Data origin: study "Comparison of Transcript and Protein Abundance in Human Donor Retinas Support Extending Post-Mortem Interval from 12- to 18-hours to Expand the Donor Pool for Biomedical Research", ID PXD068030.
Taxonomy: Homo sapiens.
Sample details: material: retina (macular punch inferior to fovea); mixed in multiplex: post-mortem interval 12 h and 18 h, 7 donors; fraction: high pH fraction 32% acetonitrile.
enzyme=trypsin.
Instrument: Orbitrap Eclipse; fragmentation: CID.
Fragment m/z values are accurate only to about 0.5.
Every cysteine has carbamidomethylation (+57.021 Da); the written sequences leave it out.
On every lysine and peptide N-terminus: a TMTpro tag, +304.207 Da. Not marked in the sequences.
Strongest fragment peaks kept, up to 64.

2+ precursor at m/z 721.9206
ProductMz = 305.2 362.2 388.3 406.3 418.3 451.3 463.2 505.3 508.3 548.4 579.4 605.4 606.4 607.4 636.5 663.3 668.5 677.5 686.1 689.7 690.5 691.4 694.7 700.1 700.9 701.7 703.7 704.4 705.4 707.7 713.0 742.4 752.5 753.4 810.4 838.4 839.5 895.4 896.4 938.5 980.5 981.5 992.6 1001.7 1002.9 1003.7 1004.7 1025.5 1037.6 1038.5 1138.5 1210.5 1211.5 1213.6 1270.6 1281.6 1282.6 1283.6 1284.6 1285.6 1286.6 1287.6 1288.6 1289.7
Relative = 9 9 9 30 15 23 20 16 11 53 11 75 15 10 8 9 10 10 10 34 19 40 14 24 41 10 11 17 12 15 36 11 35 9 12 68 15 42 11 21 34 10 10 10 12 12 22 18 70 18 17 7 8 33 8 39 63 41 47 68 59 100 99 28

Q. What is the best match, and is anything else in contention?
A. TGPMFGPK
Confidence: very high

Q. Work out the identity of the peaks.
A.
406.3  b1
451.3  y1
463.2  b2
548.4  y2
605.4  y3
606.4  y3 iso1
663.3  a4
691.4  b4
713.0  parent-H2O 2+
752.5  y4
753.4  y4 iso1
810.4  a5
838.4  b5
839.5  b5 iso1
895.4  b6
896.4  b6 iso1
980.5  y6
981.5  y6 iso1
992.6  b7
1037.6  y7
1038.5  y7 iso1

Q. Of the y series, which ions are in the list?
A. y1, y2, y3, y4, y6 and y7.

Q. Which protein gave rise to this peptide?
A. Non-lysosomal glucosylceramidase (GBA2, Q9HCG7), residues 911 to 918.